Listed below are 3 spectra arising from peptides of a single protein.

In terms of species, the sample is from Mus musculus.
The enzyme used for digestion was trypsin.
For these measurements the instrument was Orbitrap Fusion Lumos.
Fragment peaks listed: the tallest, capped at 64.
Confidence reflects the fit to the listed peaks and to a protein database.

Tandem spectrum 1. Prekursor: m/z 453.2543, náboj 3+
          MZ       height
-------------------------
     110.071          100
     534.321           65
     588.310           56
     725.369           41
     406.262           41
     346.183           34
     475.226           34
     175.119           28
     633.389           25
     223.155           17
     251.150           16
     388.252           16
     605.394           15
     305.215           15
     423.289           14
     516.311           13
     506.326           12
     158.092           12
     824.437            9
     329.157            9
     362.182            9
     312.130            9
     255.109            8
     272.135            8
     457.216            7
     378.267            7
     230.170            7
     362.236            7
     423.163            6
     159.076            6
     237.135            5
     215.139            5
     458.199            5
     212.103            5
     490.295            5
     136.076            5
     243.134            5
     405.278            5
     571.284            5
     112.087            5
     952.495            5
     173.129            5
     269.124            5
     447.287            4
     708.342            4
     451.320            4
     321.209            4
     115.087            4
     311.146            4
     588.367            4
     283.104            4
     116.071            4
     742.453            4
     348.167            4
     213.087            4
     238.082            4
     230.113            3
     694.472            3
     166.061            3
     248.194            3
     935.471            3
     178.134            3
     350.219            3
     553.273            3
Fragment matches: 110.071 -> imm(H), 112.087 -> imm(R-NH3), 158.092 -> y(1)-NH3, 175.119 -> y(1), 215.139 -> int(LE-CO), 223.155 -> int(HL-CO), 237.135 -> int(VH), 243.134 -> int(LE), 251.150 -> int(HL), 272.135 -> y(2)-NH3, 305.215 -> whole tag, 329.157 -> y(3)-NH3, 346.183 -> y(3), 350.219 -> int(VHL), 378.267 -> a(1), 406.262 -> b(1), 457.216 -> y(4)-H2O, 458.199 -> y(4)-NH3, 475.226 -> y(4), 506.326 -> a(2), 516.311 -> b(2)-H2O, 534.321 -> b(2), 571.284 -> y(5)-NH3, 588.310 -> y(5), 605.394 -> a(3), 633.389 -> b(3), 708.342 -> y(6)-NH3, 725.369 -> y(6), 824.437 -> y(7), 935.471 -> y(8)-NH3, 952.495 -> y(8)
Proposed peptides:
- [+304.2071]-TQVHLEGNR [confident, 99%]

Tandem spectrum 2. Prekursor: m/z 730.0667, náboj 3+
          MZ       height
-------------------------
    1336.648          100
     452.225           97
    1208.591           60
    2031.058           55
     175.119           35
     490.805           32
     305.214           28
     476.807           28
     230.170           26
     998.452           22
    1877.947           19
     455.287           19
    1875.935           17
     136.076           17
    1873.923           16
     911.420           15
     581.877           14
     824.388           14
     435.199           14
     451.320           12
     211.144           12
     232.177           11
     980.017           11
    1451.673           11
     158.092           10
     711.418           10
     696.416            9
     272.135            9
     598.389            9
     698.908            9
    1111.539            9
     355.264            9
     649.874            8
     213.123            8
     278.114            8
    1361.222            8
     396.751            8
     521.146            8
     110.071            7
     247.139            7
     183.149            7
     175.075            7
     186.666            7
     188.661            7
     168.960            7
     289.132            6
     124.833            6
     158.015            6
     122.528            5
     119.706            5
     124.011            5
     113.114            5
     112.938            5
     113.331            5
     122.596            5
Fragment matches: 136.076 -> imm(Y), 158.092 -> y(1)-NH3, 175.119 -> y(1), 183.149 -> int(PL-CO), 211.144 -> int(PL), 272.135 -> y(2)-NH3, 278.114 -> int(YN), 305.214 -> whole tag, 435.199 -> y(3)-NH3, 452.225 -> y(3), 455.287 -> b(3)++, 490.805 -> b(4)++, 711.418 -> b(9)++, 824.388 -> y(7), 911.420 -> y(8), 998.452 -> y(9), 1111.539 -> y(10), 1208.591 -> y(11), 1336.648 -> y(13), 1451.673 -> y(14)
Proposed peptides:
- [+304.2071]-K[+304.2071]DGAPLSSGISDYNR [confident, 99%]

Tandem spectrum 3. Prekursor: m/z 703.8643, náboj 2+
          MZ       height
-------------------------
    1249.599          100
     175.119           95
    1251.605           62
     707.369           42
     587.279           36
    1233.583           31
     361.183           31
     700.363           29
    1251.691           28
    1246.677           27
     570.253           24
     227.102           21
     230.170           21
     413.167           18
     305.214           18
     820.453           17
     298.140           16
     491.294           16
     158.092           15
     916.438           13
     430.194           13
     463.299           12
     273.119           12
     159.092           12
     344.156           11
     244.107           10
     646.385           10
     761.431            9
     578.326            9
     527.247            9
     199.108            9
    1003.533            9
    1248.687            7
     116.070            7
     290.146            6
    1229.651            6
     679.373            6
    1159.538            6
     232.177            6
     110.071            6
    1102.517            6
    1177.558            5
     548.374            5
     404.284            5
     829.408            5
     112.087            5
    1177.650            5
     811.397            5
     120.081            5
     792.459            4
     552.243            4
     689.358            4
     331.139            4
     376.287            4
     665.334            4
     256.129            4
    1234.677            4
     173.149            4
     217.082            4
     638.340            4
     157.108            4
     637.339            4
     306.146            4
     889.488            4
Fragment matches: 112.087 -> imm(R-NH3), 157.108 -> y(1)-H2O, 158.092 -> y(1)-NH3, 159.092 -> imm(W), 175.119 -> y(1), 199.108 -> int(PE-CO), 217.082 -> int(SE), 227.102 -> int(PE), 273.119 -> y(2)-NH3, 290.146 -> y(2), 298.140 -> int(PEA), 305.214 -> whole tag, 344.156 -> y(3)-NH3, 361.183 -> y(3), 413.167 -> int(PEAD), 463.299 -> a(1), 491.294 -> b(1), 570.253 -> y(5)-NH3, 578.326 -> b(2), 587.279 -> y(5), 679.373 -> a(3), 689.358 -> b(3)-H2O, 700.363 -> y(6), 707.369 -> b(3), 792.459 -> a(4), 811.397 -> y(7)-H2O, 820.453 -> b(4), 829.408 -> y(7), 916.438 -> y(8)
Proposed peptides:
- [+304.2071]-WSEIPEADR [confident, 99%]

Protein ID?
Protein sidekick-2 (Sdk2, Q6V4S5).